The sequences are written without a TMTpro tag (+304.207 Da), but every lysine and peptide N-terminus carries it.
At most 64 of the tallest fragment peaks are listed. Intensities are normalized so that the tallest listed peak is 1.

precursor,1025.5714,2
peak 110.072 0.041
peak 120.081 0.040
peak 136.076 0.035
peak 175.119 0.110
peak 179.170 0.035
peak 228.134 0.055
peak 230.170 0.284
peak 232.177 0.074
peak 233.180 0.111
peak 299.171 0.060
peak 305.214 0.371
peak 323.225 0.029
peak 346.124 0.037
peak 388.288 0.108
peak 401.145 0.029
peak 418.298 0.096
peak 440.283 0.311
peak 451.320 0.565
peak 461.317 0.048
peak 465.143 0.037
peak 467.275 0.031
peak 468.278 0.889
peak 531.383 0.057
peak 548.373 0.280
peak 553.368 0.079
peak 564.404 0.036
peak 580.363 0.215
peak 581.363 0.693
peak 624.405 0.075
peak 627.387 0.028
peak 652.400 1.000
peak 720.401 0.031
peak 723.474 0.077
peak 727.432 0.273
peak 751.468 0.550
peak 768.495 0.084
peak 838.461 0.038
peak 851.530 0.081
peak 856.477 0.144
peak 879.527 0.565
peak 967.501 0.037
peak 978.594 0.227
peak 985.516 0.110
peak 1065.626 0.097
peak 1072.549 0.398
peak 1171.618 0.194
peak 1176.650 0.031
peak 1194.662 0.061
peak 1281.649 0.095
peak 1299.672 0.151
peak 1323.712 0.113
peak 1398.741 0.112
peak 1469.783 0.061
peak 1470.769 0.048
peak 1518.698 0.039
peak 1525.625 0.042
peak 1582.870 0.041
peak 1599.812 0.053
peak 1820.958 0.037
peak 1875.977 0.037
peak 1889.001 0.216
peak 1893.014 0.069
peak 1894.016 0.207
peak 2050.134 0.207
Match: YLAVQVSEEFEK
How sure: very strong
Modified residues: only the fixed ones | Monoisotopic mass: 2049.1280 Da | Share of listed intensity explained: 78% | Backbone bonds with an ion: 11 of 11 | Source protein: Titin (TTN, Q8WZ42) | Position in protein: 1029-1040 | Protein's organism: Homo sapiens | Neutral mass: 2049.128 Da
Ion assignments:
120.08,immonium F
136.08,immonium Y
228.13,int(VQ)
299.17,int(AVQ)
305.21,whole tag
346.12,int(SEE)
440.28,a1
451.32,y1
468.28,b1
553.37,a2
580.36,y2
581.36,b2
624.41,a3
652.40,b3
723.47,a4
727.43,y3
751.47,b4
838.46,y4-H2O
851.53,a5
856.48,y4
879.53,b5
967.50,y5-H2O
978.59,b6
985.52,y5
1065.63,b7
1072.55,y6
1171.62,y7
1176.65,b8-H2O
1194.66,b8
1299.67,y8
1323.71,b9
1398.74,y9
1469.78,y10
1470.77,b10
1582.87,y11
1599.81,b11
2050.13,prec

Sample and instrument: Organism(s): Homo sapiens. Digestion: trypsin. Acquisition was done on Q Exactive HF-X. These are deconvoluted peaks, so an ion of higher charge, the precursor included, can appear at its 1+ m/z.